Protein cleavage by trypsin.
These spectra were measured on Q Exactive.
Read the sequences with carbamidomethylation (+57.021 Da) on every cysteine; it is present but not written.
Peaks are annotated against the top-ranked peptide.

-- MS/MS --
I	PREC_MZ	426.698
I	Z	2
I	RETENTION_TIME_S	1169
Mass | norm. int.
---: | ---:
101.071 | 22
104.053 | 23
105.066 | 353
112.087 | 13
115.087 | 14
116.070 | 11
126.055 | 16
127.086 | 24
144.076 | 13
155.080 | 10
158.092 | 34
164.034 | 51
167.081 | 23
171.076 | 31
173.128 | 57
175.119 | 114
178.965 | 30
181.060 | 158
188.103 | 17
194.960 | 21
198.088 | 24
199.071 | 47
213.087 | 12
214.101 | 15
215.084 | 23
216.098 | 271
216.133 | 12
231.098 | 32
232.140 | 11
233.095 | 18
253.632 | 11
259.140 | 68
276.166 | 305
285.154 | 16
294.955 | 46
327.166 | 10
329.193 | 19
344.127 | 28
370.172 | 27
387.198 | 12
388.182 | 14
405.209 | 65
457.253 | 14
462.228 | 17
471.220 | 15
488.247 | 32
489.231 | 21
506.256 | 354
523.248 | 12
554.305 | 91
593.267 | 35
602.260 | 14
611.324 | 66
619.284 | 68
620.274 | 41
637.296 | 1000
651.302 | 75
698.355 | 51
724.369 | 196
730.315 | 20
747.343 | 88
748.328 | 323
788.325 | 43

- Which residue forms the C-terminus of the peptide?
  R = arginine.

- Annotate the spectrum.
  {"637.296": "y5", "506.256": "y4", "748.328": "y6-NH3", "276.166": "y2", "216.098": "b2", "175.119": "y1", "747.343": "y6-H2O", "619.284": "y5-H2O", "259.140": "y2-NH3", "405.209": "y3", "199.071": "b2-NH3", "620.274": "y5-NH3", "158.092": "y1-NH3", "231.098": "internal-TE", "488.247": "y4-H2O", "198.088": "b2-H2O", "215.084": "internal-MT-H2O", "104.053": "immonium M", "101.071": "immonium Q", "489.231": "y4-NH3", "233.095": "internal-MT", "188.103": "a2", "388.182": "y3-NH3", "112.087": "immonium R-NH3", "387.198": "y3-H2O", "213.087": "internal-TE-H2O", "253.632": "y4²⁺"}

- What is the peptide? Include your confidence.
  SQMTETR
Estimated confidence: very high

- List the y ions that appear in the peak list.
  y1, y2, y3, y4 and y5.

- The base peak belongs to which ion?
  The m/z 637.296 peak is y5, meaning the last 5 residues (MTETR), charge 1+.

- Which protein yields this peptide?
  Titin (Ttn, A2ASS6), residues 34305 to 34311.